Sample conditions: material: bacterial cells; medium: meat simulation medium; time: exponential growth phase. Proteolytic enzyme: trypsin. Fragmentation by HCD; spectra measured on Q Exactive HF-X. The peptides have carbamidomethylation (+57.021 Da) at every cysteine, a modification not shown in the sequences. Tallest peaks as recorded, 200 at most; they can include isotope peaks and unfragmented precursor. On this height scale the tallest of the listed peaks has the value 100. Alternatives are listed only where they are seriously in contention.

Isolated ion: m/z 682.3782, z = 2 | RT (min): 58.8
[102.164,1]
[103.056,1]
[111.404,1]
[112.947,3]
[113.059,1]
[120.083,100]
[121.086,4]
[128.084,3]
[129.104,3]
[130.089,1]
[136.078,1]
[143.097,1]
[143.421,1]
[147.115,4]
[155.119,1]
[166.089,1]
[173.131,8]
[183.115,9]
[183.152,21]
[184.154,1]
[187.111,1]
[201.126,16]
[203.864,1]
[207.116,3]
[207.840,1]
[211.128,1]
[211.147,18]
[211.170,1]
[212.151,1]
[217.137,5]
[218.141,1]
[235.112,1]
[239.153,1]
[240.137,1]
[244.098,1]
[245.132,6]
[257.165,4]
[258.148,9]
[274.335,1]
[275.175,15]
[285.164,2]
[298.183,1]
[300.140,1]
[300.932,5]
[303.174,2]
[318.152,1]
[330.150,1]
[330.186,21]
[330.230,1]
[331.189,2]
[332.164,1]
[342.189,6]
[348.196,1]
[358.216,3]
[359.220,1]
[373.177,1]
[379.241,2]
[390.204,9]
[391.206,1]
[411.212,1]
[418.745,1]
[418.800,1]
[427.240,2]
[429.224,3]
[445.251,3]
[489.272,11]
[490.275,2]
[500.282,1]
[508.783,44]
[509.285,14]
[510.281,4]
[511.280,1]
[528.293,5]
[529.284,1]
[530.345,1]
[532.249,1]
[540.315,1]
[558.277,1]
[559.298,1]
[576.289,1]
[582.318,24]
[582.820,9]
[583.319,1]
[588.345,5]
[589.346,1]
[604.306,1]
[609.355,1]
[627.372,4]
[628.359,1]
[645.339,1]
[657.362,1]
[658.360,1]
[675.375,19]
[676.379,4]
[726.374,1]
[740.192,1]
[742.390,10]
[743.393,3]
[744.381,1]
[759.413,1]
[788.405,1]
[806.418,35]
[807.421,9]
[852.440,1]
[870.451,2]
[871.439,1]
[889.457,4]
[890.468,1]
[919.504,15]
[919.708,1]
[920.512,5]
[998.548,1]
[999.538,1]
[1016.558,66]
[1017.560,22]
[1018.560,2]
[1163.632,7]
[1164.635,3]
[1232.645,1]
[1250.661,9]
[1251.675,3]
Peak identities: 120.083 = imm F, 1016.558 = y9+, 508.783 = y9++, 806.418 = y7+, 582.318 = y10++, 1017.560 = y9+ 13C, 183.152 = internal PI-CO, 330.186 = b3-H2O+, 675.375 = y6+, 211.147 = internal PI, 201.126 = b2+, 275.175 = y2+, 919.504 = y8+, 509.285 = y9++ 13C, 489.272 = y4+, 258.148 = y2-NH3+, 582.820 = y10++ 13C, 1250.661 = y11+, 390.204 = y3+, 807.421 = y7+ 13C, 183.115 = b2-H2O+, 173.131 = a2+, 1163.632 = y10+, 245.132 = internal FP, 342.189 = internal PIM, 217.137 = internal FP-CO, 920.512 = y8+ 13C, 588.345 = y5+, 528.293 = internal PIMSV, 257.165 = y2-H2O+, 121.086 = imm F 13C, 147.115 = y1+, 676.379 = y6+ 13C, 129.104 = y1-H2O+, 1251.675 = y11+ 13C, 429.224 = internal PIMS, 358.216 = internal FPI, 445.251 = b4+, 207.116 = internal SF-CO, 1164.635 = y10+ 13C, 427.240 = b4-H2O+, 1018.560 = y9+ 13C2, 490.275 = y4+ 13C, 331.189 = b3-H2O+ 13C, 348.196 = b3+, 999.538 = y9-NH3+, 998.548 = y9-H2O+, 788.405 = y7-H2O+, 184.154 = internal PI-CO 13C, 212.151 = internal PI 13C, 235.112 = internal SF, 657.362 = y6-H2O+, 130.089 = y1-NH3+, 373.177 = y3-NH3+, 332.164 = internal SFP, 589.346 = y5+ 13C, 1232.645 = y11-H2O+, 658.360 = y6-H2O+ 13C, 391.206 = y3+ 13C, 300.140 = internal MSV-H2O, 244.098 = internal DQ, 583.319 = y10++ 13C2, 187.111 = internal SV, 318.152 = internal MSV, 218.141 = internal FP-CO 13C, 359.220 = internal FPI 13C
Possible peptides:
1. ISFPIMSVVDQK | confident
Chemical formula: C62H102N14O18S | Explained intensity: 88% | Bond coverage: 11 of 11 | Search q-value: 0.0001 | Observed mass: 1362.742 Da